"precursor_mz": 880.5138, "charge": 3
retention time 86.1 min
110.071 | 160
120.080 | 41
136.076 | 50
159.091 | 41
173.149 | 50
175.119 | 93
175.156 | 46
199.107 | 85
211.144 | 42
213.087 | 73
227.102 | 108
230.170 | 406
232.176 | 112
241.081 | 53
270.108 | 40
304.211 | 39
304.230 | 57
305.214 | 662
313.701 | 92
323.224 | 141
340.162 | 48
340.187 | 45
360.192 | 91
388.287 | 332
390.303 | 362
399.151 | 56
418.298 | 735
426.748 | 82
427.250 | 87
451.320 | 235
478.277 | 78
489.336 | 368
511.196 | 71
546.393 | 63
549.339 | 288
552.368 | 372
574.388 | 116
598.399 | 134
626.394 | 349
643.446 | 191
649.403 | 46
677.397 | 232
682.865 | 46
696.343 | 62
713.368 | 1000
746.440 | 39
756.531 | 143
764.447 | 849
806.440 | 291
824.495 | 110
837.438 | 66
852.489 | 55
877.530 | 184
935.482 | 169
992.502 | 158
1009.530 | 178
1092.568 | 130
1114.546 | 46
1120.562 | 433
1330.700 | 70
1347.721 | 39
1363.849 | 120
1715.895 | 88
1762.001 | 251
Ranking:
- [TMTpro]-IMQEEGQPLK[TMTpro]LPDTK[TMTpro] (confidence 0.99)
Modified residues: a TMTpro tag on the N-terminus, a TMTpro tag on K10 and a TMTpro tag on K15 | Calculated monoisotopic mass: 2638.5186 Da | Explained intensity: 49% | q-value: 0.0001 | Protein's organism: Mus musculus | Measured neutral mass: 2638.520 Da
Labelled peaks:
110.071 | 160 n/a
120.080 | 41 n/a
136.076 | 50 n/a
159.091 | 41 n/a
173.149 | 50 n/a
175.119 | 93 n/a
175.156 | 46 n/a
199.107 | 85 n/a
211.144 | 42 n/a
213.087 | 73 n/a
227.102 | 108 n/a
230.170 | 406 n/a
232.176 | 112 n/a
241.081 | 53 n/a
270.108 | 40 n/a
304.211 | 39 n/a
304.230 | 57 n/a
305.214 | 662 cleaved tag
313.701 | 92 n/a
323.224 | 141 n/a
340.162 | 48 n/a
340.187 | 45 n/a
360.192 | 91 n/a
388.287 | 332 n/a
390.303 | 362 a(1)
399.151 | 56 n/a
418.298 | 735 b(1)
426.748 | 82 n/a
427.250 | 87 n/a
451.320 | 235 y(1)
478.277 | 78 n/a
489.336 | 368 n/a
511.196 | 71 n/a
546.393 | 63 n/a
549.339 | 288 b(2)
552.368 | 372 y(2)
574.388 | 116 n/a
598.399 | 134 n/a
626.394 | 349 n/a
643.446 | 191 internal PLK[TMTpro]
649.403 | 46 a(3)
677.397 | 232 b(3)
682.865 | 46 n/a
696.343 | 62 n/a
713.368 | 1000 n/a
746.440 | 39 y(4)-H2O
756.531 | 143 internal PLK[TMTpro]L
764.447 | 849 y(4)
806.440 | 291 b(4)
824.495 | 110 n/a
837.438 | 66 n/a
852.489 | 55 n/a
877.530 | 184 y(5)
935.482 | 169 b(5)
992.502 | 158 b(6)
1009.530 | 178 n/a
1092.568 | 130 a(7)
1114.546 | 46 n/a
1120.562 | 433 b(7)
1330.700 | 70 b(9)
1347.721 | 39 n/a
1363.849 | 120 n/a
1715.895 | 88 n/a
1762.001 | 251 n/a

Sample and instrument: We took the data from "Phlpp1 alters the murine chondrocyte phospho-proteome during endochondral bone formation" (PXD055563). The material is from Mus musculus. The sample: material: chondrocytes; extract: total protein (unenriched); fraction: 08. Enzyme: trypsin. Instrument = Orbitrap Fusion Lumos.